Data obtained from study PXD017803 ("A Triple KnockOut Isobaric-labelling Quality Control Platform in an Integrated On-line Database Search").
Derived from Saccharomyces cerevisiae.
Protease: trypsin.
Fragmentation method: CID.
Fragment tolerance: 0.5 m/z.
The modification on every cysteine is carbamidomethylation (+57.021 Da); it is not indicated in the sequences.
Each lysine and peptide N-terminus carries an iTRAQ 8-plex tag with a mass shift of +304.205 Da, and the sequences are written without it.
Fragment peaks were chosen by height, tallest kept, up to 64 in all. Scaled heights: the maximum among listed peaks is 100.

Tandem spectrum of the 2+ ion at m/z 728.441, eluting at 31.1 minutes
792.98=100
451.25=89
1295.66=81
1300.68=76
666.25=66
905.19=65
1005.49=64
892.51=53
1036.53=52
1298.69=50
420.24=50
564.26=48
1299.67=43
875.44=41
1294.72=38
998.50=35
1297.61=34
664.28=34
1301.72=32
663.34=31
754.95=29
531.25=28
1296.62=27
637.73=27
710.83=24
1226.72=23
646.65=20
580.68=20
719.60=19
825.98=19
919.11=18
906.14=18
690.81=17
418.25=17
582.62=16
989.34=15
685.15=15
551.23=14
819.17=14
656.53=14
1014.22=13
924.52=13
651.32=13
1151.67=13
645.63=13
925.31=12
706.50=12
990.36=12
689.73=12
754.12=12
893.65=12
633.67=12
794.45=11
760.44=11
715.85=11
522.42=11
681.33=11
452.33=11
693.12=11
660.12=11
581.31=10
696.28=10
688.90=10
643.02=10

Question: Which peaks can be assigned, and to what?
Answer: 451.25 = y1; 564.26 = y2; 663.34 = y3; 1036.53 = y6; 420.24 = b1; 551.23 = b2; 664.28 = b3; 892.51 = b5; 1005.49 = b6; 719.60 = prec-H2O^2; 452.33 = y1 13C; 893.65 = b5 13C

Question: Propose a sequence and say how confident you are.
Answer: DMLEVLK
Confidence: confident

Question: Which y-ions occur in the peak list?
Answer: y1, y2, y3 and y6.

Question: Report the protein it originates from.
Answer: PAB1-binding protein 1 (PBP1, P53297), residues 403 to 409.